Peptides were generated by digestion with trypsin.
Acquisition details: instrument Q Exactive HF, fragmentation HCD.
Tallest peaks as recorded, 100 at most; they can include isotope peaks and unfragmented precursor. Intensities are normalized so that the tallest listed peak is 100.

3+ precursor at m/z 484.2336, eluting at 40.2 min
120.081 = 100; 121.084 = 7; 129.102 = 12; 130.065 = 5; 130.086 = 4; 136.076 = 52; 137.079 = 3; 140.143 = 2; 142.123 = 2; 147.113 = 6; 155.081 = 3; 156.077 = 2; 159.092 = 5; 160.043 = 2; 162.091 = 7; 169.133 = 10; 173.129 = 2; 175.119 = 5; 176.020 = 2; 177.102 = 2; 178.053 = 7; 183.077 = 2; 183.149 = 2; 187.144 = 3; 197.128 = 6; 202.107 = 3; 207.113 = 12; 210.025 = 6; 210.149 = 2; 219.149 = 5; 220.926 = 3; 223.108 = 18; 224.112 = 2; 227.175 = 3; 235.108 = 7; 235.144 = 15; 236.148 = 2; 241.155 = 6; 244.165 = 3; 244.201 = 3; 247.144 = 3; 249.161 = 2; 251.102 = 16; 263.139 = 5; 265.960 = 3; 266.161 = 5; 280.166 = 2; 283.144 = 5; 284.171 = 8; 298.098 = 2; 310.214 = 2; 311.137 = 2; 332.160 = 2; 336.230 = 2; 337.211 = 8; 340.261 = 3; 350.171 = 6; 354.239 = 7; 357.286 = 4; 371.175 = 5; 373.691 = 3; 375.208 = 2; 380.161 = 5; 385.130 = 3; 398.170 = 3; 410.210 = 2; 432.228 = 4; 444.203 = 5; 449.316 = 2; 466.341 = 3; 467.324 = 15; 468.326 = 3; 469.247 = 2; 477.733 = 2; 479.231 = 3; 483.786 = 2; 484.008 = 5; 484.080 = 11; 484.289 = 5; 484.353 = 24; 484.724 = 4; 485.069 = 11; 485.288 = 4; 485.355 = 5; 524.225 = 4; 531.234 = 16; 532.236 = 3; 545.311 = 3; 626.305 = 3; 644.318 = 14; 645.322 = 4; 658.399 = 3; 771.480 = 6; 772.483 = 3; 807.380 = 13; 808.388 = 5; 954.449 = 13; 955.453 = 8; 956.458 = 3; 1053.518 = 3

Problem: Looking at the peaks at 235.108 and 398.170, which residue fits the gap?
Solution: The residue matching the gap of 163.062 is tyrosine (Y), residue mass 163.063.

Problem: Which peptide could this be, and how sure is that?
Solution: FSYVFYLSC[Carbamidomethyl]HK
Confidence: 99%
Lower-ranked matches: -

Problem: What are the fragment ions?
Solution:
y1 147.113
y2 284.171
y3 444.203
y4 531.234
y7 954.449
y7(2+) 477.733
y8 1053.518
b2 235.108
b3 398.170
y1-18 129.102
y1-17 130.086
y2-18 266.161
b3-18 380.161
b4-18 479.231
a2 207.113
internal-VF-28 219.149
internal-SY-28 223.108
internal-YV-28 235.144
internal-VF 247.144
internal-SY 251.102
internal-YV 263.139
internal-FY-28 283.144
internal-C[Carbamidomethyl]H 298.098
internal-FY 311.137
internal-SYV-18 332.160
internal-SYV 350.171
internal-SC[Carbamidomethyl]H 385.130
internal-YVF 410.210
imm F 120.081
imm Y 136.076
imm F iso1 121.084
imm Y iso1 137.079
internal-SY-28 iso1 224.112
internal-YV-28 iso1 236.148
y4 iso1 532.236
y7 iso1 955.453
y7 iso2 956.458

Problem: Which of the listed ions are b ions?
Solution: b2 and b3.

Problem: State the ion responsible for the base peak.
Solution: The ion imm F gives the peak at m/z 120.081; it corresponds to the immonium ion of phenylalanine.